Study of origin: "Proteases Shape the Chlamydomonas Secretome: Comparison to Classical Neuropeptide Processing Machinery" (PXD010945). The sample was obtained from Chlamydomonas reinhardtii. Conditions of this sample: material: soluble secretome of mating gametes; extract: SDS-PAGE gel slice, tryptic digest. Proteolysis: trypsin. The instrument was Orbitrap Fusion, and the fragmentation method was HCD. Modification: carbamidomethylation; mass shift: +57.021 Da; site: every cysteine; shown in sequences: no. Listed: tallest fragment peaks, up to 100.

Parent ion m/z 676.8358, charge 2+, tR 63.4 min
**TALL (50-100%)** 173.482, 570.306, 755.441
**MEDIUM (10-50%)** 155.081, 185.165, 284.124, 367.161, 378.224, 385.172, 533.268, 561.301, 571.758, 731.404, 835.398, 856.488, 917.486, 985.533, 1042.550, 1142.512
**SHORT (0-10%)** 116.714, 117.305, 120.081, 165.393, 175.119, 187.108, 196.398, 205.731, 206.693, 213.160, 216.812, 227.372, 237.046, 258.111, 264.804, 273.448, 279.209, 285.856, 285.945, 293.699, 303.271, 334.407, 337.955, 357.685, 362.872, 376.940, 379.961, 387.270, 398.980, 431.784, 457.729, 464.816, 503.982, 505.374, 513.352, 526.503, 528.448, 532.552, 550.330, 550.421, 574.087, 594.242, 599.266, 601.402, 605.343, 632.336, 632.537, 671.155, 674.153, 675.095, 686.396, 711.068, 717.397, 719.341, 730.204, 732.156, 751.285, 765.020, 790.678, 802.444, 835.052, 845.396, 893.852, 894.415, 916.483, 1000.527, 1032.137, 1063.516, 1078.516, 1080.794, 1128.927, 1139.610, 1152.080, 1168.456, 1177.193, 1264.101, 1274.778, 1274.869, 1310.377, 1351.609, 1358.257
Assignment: AAFM(+15.99)NAVVAATDR - 90%
Mods: oxidation on M4
Chemical formula: C57H93N17O19S
Calculated monoisotopic mass: 1351.6554 Da
Precursor mass error: +1.2 ppm
Share of listed intensity explained: 6%
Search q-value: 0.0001
Organism: Chlamydomonas reinhardtii
Order not fixed by the main ion series: A1-M4, A9-T11
Fragment assignments:
imm F: 120.081
y(1): 175.119
y(5): 533.268
y(6): 632.336
y(7): 731.404
y(8): 802.444
y(9): 916.483
b(11): 1063.516
Likely also present: VDPGETPEAALVR (2+), giving y(3) 387.270, b(6) 599.266, y(7) 755.441, y(8) 856.488, y(9) 985.533, y(10) 1042.550, y(11) 1139.610